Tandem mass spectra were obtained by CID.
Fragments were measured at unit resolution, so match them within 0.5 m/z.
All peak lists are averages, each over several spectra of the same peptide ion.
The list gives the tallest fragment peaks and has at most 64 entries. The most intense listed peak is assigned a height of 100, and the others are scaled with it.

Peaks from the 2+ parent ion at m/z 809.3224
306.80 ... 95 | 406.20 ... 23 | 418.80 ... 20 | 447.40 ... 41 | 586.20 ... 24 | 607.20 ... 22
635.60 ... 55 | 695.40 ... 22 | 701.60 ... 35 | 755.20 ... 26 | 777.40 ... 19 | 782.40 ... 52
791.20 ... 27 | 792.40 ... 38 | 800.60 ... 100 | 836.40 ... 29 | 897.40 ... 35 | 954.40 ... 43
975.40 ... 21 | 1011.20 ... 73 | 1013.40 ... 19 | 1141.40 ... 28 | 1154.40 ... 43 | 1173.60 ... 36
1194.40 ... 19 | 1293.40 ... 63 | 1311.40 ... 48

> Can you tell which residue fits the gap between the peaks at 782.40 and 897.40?
Gap 115.00: aspartate (D), residue mass 115.03.

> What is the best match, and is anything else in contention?
DTMVC(+57.02)GGDGTM(+15.99)AVC(+57.02)K [0.99]

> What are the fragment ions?
prec-18^2 (800.60) | b13-18 (1293.40) | y12^2 (635.60) | y7 (782.40) | b13 (1311.40) | y11-17 (1154.40) | y9 (954.40) | y8 (897.40) | y13^2 (701.60) | b8 (836.40) | b11 (1141.40) | y11^2 (586.20) | y3 (406.20) | b5 (607.20) | b12-18 (1194.40)

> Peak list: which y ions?
y3, y7, y8, y9, y11, y12 and y13.